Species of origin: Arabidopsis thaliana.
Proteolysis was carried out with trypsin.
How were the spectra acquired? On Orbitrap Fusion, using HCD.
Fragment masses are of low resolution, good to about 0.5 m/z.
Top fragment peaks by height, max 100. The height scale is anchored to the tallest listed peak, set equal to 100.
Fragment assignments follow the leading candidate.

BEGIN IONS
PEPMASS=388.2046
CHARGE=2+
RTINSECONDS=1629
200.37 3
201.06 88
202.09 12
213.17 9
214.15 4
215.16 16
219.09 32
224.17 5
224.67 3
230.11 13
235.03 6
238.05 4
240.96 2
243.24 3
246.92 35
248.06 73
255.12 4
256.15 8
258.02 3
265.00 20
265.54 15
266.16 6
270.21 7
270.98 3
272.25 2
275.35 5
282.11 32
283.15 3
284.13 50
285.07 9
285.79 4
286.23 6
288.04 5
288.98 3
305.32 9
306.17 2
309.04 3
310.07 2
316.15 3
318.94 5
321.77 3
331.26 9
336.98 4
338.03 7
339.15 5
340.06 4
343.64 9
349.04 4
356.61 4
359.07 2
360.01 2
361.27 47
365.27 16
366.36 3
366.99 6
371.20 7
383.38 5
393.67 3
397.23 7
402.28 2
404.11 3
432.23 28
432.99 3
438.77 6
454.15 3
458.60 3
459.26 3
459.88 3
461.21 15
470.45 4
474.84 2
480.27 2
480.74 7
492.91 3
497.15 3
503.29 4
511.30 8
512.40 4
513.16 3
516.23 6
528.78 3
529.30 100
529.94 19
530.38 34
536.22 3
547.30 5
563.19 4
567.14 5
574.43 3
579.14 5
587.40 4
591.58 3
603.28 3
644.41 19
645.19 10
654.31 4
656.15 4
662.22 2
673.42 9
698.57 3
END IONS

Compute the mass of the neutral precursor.
774.395 Da, found by subtracting 1.00728 from the m/z and multiplying the difference by 2.

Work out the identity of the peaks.
y2 +TK 248.06; y3 +I 361.27; y4 +A 432.23; y5 +P 529.30; y6 +D 644.41; b2 +MD 246.92; y2-H2O 230.11; y5-H2O 511.30; a2 219.09

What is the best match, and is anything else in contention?
MDPAITK
ID confidence: near certain

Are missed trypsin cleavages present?
No missed sites.

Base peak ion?
m/z 529.30 is identified as y5, representing the last 5 residues (PAITK), charge 1+.

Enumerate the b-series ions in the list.
b2.